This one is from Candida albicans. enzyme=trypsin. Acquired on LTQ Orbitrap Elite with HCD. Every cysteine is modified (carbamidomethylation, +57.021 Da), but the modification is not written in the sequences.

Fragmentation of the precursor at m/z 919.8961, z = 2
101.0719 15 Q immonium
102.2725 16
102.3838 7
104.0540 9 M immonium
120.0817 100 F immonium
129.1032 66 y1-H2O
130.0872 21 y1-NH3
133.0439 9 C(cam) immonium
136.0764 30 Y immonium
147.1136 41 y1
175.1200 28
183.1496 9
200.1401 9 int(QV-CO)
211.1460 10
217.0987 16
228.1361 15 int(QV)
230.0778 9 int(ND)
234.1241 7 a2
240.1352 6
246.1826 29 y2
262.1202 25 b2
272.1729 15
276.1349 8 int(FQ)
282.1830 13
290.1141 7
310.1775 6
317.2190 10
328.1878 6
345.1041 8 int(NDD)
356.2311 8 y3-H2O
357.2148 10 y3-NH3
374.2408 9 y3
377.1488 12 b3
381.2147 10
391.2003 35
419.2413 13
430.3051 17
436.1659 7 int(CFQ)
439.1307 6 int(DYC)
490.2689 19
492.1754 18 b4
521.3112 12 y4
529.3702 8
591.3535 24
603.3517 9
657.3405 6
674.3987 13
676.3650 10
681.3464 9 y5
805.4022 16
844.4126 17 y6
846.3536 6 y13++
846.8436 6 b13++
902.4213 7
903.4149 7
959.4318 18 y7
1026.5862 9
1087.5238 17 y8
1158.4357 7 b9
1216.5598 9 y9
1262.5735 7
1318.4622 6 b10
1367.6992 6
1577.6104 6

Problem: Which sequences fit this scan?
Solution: FNDDMEKDYCFQVK (99%)

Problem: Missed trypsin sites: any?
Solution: The sequence shows 1: after K7.

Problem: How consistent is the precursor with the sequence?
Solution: We calculate m/z 919.8898, so the error is +6.8 ppm.

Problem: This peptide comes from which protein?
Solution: Glucose-signaling factor 2 (CAALFM_C100210CA, A0A1D8PC56), residues 23 to 36.

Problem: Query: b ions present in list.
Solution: b2, b3, b4, b9, b10 and b13.